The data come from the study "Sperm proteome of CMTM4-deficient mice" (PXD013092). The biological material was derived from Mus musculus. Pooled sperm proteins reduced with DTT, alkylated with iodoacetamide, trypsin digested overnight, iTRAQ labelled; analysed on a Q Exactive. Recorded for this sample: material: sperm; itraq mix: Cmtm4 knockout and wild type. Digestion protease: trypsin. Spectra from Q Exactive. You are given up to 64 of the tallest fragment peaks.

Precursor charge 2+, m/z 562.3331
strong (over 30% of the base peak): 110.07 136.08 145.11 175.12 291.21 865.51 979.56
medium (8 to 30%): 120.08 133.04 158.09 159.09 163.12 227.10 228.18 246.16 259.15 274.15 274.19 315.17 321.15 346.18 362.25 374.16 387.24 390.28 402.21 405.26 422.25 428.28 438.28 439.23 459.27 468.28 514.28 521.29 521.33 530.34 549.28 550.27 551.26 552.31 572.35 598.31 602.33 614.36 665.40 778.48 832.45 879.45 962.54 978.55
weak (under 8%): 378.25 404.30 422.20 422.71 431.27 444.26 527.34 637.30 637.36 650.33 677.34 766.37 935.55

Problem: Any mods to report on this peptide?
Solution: Yes, namely an iTRAQ 4-plex tag on the N-terminus.

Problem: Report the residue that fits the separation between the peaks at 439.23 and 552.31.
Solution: The distance between the peaks is 113.08, which fits the residue mass of leucine or isoleucine (L/I), 113.08.

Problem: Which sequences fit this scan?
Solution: [iTRAQ4plex]-NSIILTYR
Chance of being right: 0.99

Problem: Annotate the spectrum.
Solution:
m/z 145.11: whole tag
m/z 175.12: y_1+
m/z 136.08: Imm-Y
m/z 865.51: y_7+
m/z 665.40: y_5+
m/z 459.27: b_3+
m/z 572.35: b_4+
m/z 552.31: y_4+
m/z 158.09: y_1-NH3+
m/z 346.18: b_2+
m/z 259.15: b_1+
m/z 321.15: y_2-NH3+
m/z 778.48: y_6+
m/z 439.23: y_3+
m/z 431.27: a_3+
m/z 422.20: y_3-NH3+

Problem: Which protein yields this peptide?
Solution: Cleavage and polyadenylation specificity factor subunit 2 (Cpsf2, O35218), residues 351 to 358.

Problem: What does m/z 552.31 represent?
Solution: m/z 552.31 is due to y_4+, that is, the last 4 residues (LTYR), charge 1+.

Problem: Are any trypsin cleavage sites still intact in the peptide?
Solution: No missed sites.

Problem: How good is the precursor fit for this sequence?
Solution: The calculated m/z is 562.3332, so the error is -0.2 ppm.